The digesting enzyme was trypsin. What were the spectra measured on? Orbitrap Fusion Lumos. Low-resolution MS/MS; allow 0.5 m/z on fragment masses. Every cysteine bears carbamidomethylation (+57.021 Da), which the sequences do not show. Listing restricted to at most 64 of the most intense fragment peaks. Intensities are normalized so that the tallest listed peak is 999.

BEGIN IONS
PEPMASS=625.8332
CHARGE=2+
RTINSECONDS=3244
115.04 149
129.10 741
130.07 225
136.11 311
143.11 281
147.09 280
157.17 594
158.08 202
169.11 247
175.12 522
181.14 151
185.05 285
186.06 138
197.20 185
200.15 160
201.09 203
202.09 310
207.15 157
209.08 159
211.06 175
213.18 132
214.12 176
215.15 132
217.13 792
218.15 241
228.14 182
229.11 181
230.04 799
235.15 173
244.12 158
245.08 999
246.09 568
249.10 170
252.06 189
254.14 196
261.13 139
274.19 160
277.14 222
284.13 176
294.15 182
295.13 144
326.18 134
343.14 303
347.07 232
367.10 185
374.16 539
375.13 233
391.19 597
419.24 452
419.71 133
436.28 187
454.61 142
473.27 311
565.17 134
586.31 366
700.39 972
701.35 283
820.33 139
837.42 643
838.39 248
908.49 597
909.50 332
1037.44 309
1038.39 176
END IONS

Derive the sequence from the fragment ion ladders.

The precursor at m/z 625.8332 with charge 2+ has a neutral mass of 1249.652 Da.

Here is the y series, read from the C-terminus and starting from water plus a proton (19.018):
y1 175.12: +156.10 = R
y2 274.19: +99.07 = V
y4 473.27: +199.08 = a mass that would fit A + K/Q
y5 586.31: +113.04 = L/I
y6 700.39: +114.08 = N
y7 837.42: +137.03 = H
y8 908.49: +71.07 = A
Final y -> MH+: 342.17 = a mass that would fit R + W

b ions, from the N-terminus, starting at a proton (1.007):
b2 230.04: +229.03 = a mass that would fit D + N, or K/Q + T
b3 343.14: +113.10 = L/I

So far the sequence reads [gap 229.03]LAHNL[gap 199.08]VR, with masses in place of the unread parts. Mass does not tell L from I, so L stands for either.

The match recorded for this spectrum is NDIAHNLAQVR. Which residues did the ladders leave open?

229.03 Da is ND, whose residues add up to 229.070.
199.08 Da is AQ, whose residues add up to 199.096.
The peptide's calculated mass is 1249.653 Da.

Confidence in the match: 99%
Peak labels: y1-H2O (157.17), y1 (175.12), a2 (202.09), b2 (230.04), y2 (274.19), b3-NH3 (326.18), b3 (343.14), y7++ (419.24), y4 (473.27), y5 (586.31), y6 (700.39), y6 M+1 (701.35), y7 (837.42), y7 M+1 (838.39), y8 (908.49), y8 M+1 (909.50)